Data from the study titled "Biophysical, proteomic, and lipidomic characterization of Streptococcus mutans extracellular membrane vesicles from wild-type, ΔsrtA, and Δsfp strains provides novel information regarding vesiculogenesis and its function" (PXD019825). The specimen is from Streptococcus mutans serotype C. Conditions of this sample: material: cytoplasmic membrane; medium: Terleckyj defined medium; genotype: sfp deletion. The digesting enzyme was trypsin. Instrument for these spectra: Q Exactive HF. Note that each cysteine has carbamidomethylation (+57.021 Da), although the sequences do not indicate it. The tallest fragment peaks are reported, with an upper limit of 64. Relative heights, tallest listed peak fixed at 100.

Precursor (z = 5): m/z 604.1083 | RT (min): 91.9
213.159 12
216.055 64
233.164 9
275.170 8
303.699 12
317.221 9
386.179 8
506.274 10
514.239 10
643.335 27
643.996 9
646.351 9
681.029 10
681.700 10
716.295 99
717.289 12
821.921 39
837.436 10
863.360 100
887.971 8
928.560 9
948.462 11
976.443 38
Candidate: NRDQSDFILGPTHEETFTNLIRDAVK
Probability: 0.90
Theoretical neutral mass: 3015.5050 Da; Error: +0.0 ppm; Explained intensity: 58%; Backbone bonds with an ion: 8 of 25; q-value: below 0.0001; From protein: Proline--tRNA ligase (proS, Q8DSJ9); Protein positions: 98-123; Protein's organism: Streptococcus mutans; Order not shown by the fragments: N1-D3, S5-D6, G10-T18, N19-D23, A24-K26
Matched peaks: y3+ at 317.22, b3+ at 386.18, b4+ at 514.24, y17+++ at 643.34, y18+++ at 681.03, b6+ at 716.30, b7+ at 863.36, y8+ at 928.56, b8+ at 976.44